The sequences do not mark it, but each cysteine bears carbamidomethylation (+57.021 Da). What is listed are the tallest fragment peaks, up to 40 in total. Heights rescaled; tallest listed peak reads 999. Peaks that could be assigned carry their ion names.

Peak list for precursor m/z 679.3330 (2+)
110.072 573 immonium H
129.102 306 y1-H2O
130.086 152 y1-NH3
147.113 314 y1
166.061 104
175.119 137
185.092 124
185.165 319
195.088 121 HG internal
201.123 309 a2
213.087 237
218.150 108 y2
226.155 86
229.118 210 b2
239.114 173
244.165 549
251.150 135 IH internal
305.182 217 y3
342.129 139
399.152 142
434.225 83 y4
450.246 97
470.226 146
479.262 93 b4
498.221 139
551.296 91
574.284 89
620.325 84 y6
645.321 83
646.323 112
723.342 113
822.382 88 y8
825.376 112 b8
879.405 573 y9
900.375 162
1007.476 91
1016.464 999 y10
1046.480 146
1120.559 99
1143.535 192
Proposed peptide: N[+0.9840]IIHGSDSVESAK
Probability: 0.98
Modified residues: deamidation on N1
Formula: C56H92N16O23
Theoretical neutral mass: 1356.6521 Da
Matched intensity: 56%
Cleavages seen: 10 of 12
Neutral mass: 1356.651 Da
Order taken from the database: N1-I2, S6-D7

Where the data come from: Organisms in this study: Spodoptera frugiperda and Trichoplusia ni. Recorded for this sample: strain: Sf21; material: cells; extract: tryptic peptides, high pH reversed-phase prefractionated; method: MaxQuant Andromeda peak list, HCD FTMS. The proteins had been digested by trypsin. These are deconvoluted peaks, so an ion of higher charge, the precursor included, can appear at its 1+ m/z.